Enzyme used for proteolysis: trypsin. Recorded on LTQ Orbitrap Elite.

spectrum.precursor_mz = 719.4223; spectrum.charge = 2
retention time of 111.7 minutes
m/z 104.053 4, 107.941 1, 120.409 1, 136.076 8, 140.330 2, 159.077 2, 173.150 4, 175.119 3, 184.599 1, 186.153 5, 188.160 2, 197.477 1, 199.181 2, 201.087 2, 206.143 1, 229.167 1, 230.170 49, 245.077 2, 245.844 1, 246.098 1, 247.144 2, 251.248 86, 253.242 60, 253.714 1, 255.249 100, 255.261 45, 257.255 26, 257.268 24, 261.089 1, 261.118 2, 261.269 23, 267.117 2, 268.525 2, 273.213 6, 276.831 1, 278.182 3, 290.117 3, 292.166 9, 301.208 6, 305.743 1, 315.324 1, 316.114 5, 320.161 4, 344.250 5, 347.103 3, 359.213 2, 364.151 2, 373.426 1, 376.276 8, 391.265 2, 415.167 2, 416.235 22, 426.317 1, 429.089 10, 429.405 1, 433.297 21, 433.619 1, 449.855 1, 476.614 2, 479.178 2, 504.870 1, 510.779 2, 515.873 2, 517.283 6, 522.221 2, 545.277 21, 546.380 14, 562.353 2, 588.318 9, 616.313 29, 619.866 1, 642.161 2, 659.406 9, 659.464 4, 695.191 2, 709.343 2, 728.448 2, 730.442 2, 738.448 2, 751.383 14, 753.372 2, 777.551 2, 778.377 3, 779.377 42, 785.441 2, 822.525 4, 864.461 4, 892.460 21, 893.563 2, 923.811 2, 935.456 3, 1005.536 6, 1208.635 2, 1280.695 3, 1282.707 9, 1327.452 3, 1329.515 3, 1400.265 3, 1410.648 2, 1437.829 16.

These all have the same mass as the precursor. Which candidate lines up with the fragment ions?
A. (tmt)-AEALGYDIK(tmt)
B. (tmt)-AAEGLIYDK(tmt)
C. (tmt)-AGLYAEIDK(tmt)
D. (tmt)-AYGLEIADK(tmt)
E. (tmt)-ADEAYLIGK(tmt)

E ((tmt)-ADEAYLIGK(tmt)).

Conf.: 0.99
Identified fragments:
136.08 immonium Y
230.17 tag ion
273.21 a1
301.21 b1
316.11 internal DEA
364.15 internal EAY
376.28 y1
416.24 b2
433.30 y2
479.18 internal DEAY
517.28 a3
545.28 b3
546.38 y3
588.32 a4
616.31 b4
659.46 y4
751.38 a5
779.38 b5
822.53 y5
864.46 a6
892.46 b6
893.56 y6
1005.54 b7
1437.83 p